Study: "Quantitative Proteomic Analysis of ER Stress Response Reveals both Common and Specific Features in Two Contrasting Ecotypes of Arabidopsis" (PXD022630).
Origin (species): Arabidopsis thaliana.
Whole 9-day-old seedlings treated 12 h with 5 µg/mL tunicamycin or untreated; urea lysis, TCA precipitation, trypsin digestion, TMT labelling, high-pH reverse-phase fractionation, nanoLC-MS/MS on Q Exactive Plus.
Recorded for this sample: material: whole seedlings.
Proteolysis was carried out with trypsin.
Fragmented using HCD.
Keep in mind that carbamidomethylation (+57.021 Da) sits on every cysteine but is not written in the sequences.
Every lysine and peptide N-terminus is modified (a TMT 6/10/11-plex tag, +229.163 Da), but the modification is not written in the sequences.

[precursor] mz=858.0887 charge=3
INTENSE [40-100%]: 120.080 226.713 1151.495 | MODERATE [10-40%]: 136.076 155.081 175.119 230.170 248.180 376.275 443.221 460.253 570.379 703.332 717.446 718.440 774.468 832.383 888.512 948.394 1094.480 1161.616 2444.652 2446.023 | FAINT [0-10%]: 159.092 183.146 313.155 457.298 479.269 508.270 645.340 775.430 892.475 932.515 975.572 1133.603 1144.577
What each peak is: imm(F) = 120.080, y1+ = 175.119, tag ion = 230.170, y4-NH3+ = 443.221, b2+ = 457.298, y4+ = 460.253, b3+ = 570.379, y6+ = 703.332, b4+ = 717.446, b4+ 13C = 718.440, b5+ = 774.468, y7+ = 832.383, b6+ = 888.512, y9+ = 1094.480, a9+ = 1133.603, b9-NH3+ = 1144.577, y10+ = 1151.495, b9+ = 1161.616
Call: NLLFGNSGEFLGFDENEPTSR
Assignment confidence: 99%
Modified residues: only the fixed ones; Formula: C111[13C]4H171N28[15N]O38; Monoisotopic mass: 2571.2444 Da; Precursor mass error: -0.1 ppm; Matched intensity: 60%; Backbone bonds with an ion: 12 of 20; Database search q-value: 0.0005